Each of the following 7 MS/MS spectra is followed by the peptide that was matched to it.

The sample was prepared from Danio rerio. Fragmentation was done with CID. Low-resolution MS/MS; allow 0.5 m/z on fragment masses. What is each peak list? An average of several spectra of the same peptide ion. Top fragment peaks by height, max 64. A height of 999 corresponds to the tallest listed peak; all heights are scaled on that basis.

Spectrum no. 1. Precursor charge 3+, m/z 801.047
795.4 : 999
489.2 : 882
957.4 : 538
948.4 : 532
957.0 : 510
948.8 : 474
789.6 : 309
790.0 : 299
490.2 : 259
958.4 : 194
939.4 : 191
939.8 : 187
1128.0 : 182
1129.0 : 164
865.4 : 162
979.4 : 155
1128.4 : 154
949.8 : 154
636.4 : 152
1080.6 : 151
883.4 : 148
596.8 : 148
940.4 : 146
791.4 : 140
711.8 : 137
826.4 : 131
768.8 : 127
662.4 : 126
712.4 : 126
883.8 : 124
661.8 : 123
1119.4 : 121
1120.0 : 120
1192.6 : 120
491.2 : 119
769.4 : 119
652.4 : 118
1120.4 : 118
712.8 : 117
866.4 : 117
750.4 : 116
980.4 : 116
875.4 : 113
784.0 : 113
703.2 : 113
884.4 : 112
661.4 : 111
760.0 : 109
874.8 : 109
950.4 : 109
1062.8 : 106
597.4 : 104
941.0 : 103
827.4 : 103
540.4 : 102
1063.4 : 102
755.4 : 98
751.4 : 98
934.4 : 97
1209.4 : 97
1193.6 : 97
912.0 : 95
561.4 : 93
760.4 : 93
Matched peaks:
mz,ion
489.2,y5
490.2,y5+i
561.4,b10(2+)
636.4,y6
652.4,b6
661.4,b12(2+)
711.8,b13(2+)
750.4,y7
795.4,p-H2O(3+)
826.4,b15(2+)
865.4,y8
875.4,y16(2+)
883.4,b16(2+)
948.4,b17-H2O(2+) or b17-NH3(2+)
957.4,b17(2+)
979.4,y9
980.4,y9+i
1062.8,b20(2+)
1080.6,y10
1128.0,b21(2+)
1192.6,b11
1193.6,b11+i
1209.4,y11
Call: INTHVSPVC(+57.02)LAETNDNFPGGMK, probability 99%
Mods: carbamidomethylation on C9
Chemical formula: C102H161N29O34S2

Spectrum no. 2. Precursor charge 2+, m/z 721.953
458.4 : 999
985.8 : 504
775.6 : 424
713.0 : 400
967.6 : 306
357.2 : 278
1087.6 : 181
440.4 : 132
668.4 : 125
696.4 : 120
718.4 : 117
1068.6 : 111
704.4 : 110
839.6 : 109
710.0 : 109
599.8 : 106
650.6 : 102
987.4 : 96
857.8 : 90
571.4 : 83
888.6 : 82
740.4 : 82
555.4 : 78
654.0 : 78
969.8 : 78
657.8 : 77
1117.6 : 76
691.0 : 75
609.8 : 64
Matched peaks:
mz,ion
357.2,y3
440.4,y4-H2O
458.4,y4
555.4,b5
571.4,y5
650.6,b6-H2O
668.4,b6
713.0,p-H2O(2+)
718.4,y6
775.6,y7
888.6,y8
967.6,b9-H2O
985.8,b9
1068.6,b10-H2O
1117.6,y10
Call: LIVQTIGFLTPLK, probability 99%
Mods: none
Chemical formula: C70H119N15O17

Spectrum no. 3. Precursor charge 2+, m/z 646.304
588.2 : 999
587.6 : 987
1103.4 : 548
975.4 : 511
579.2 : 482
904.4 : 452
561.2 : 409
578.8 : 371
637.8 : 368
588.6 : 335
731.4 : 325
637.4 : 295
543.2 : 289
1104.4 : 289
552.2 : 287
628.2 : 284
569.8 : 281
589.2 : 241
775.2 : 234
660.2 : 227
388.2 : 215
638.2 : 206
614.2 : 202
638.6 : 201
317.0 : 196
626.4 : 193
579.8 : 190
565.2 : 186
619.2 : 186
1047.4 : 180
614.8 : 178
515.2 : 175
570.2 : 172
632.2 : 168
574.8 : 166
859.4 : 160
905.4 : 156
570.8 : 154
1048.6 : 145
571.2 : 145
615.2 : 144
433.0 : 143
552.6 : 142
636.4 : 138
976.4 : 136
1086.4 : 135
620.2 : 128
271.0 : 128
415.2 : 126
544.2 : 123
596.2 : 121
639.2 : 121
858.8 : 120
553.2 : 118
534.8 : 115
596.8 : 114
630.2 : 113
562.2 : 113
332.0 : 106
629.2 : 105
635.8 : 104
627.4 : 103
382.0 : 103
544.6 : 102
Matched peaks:
mz,ion
317.0,y3
332.0,b3
388.2,y4
415.2,b4-H2O
433.0,b4
543.2,b5-H2O
561.2,b5
562.2,b5+i
614.2,y6-H2O
632.2,y6
637.4,p-H2O(2+)
660.2,b6
731.4,y7
775.2,b7
859.4,y8
904.4,b8
905.4,b8+i
975.4,b9
976.4,b9+i
1047.4,y10
1048.6,y10+i
1086.4,b10-NH3
1103.4,b10
1104.4,b10+i
Call: DESTKVDEAQAV, probability 99%
Mods: none
Chemical formula: C52H86N14O24

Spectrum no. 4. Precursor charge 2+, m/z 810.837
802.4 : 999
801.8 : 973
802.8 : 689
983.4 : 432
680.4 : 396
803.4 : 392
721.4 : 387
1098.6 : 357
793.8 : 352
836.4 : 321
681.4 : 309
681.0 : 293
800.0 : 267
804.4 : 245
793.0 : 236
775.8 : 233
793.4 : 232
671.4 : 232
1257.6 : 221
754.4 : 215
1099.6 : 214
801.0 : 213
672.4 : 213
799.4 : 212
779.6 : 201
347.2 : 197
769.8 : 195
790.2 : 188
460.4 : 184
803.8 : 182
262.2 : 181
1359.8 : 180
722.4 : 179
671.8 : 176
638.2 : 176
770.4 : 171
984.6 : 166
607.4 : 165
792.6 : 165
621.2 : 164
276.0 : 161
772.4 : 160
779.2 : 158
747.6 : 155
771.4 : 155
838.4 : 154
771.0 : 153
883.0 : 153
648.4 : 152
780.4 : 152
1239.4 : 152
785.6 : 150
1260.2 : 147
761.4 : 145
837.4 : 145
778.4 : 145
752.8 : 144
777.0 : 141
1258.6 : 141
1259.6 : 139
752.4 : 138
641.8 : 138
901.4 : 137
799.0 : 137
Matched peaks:
mz,ion
262.2,b2
276.0,y2
347.2,y3
460.4,y4
607.4,y5
621.2,b5-NH3
638.2,b5
680.4,y11(2+)
721.4,y6
722.4,y6+i
801.8,p-H2O(2+)
836.4,y7
837.4,y7+i
983.4,y8
984.6,y8+i
1098.6,y9
1099.6,y9+i
1359.8,y11
Call: FNTC(+57.02)DFDNM(+15.99)LAEK, probability 99%
Mods: carbamidomethylation on C4 and oxidation on M9
Chemical formula: C68H101N17O25S2
Taxon: Danio rerio

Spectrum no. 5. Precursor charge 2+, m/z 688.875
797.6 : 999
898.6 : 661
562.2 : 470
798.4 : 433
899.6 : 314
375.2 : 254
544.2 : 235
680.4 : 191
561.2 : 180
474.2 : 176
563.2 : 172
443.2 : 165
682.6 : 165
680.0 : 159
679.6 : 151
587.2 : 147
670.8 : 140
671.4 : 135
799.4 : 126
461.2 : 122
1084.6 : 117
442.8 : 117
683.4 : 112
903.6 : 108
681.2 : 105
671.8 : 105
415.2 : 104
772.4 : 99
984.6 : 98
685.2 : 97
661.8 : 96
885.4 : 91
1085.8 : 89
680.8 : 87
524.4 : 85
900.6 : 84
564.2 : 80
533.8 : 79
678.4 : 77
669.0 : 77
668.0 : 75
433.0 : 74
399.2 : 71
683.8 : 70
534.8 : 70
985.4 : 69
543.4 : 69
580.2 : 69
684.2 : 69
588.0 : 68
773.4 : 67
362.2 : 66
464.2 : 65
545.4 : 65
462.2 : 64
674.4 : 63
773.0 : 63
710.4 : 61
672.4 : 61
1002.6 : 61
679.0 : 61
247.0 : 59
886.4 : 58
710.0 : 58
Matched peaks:
mz,ion
362.2,b3-H2O
375.2,y3
399.2,y7(2+)
461.2,b4-H2O
474.2,y4
562.2,b5-H2O
563.2,b5-H2O+i
580.2,b5
587.2,y5
680.0,p-H2O(2+)
772.4,b7-H2O
797.6,y7
798.4,y7+i
885.4,b8-H2O
886.4,b8-H2O+i
898.6,y8
899.6,y8+i
903.6,b8
984.6,b9-H2O
985.4,b9-H2O+i
1002.6,b9
1084.6,y10
Call: EYSVTPLLVNNK, probability 99%
Mods: none
Chemical formula: C62H101N15O20

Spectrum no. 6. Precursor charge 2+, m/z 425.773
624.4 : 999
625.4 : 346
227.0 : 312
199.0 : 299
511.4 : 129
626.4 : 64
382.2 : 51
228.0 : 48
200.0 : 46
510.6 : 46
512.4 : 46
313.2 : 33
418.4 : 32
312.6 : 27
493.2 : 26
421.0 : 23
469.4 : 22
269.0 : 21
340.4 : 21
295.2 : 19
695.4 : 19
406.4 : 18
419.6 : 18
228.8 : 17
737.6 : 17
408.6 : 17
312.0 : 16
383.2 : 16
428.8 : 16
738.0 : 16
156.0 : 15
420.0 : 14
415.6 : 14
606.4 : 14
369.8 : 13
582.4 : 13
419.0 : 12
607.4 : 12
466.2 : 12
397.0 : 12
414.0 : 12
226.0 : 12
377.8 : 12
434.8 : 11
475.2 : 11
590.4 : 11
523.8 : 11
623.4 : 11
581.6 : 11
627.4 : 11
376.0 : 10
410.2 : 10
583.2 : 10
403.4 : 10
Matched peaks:
mz,ion
199.0,a2
227.0,b2
269.0,y2
340.4,b3
382.2,y3
383.2,y3+i
469.4,b4
493.2,y4-H2O
511.4,y4
512.4,y4+i
624.4,y5
625.4,y5+i
Call: LLIEILH, probability 95%
Mods: none
Chemical formula: C41H71N9O10

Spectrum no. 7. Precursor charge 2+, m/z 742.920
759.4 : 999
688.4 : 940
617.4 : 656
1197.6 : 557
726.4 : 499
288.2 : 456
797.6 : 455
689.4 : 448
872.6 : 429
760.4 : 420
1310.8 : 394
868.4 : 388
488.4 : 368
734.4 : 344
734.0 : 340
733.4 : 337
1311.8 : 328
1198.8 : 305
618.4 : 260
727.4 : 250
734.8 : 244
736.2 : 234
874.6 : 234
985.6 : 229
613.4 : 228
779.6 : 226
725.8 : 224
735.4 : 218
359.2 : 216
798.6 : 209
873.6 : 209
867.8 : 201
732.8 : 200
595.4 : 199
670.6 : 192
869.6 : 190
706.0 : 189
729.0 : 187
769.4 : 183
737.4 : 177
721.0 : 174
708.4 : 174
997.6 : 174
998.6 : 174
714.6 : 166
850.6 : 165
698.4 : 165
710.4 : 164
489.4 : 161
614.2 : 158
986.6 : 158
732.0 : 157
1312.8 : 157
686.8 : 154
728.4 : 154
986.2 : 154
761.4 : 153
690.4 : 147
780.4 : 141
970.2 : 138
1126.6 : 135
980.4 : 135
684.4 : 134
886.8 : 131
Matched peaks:
mz,ion
288.2,y2
359.2,y3 or a4
488.4,y4
489.4,y4+i
595.4,b6-H2O
613.4,b6
617.4,y5
618.4,y5+i
688.4,y6
689.4,y6+i
708.4,b7-H2O
726.4,b7
727.4,b7+i
734.4,p-H2O(2+)
759.4,y7
760.4,y7+i
779.6,b8-H2O
780.4,b8-H2O+i
797.6,b8
798.6,b8+i
850.6,b9-H2O
868.4,b9
869.6,b9+i
872.6,y8
873.6,y8+i
985.6,y9
997.6,b10
1126.6,b11
1197.6,b12
1310.8,b13
1311.8,b13+i
Call: LASDLLLAAEEAIR, probability 99%
Mods: none
Chemical formula: C65H113N17O22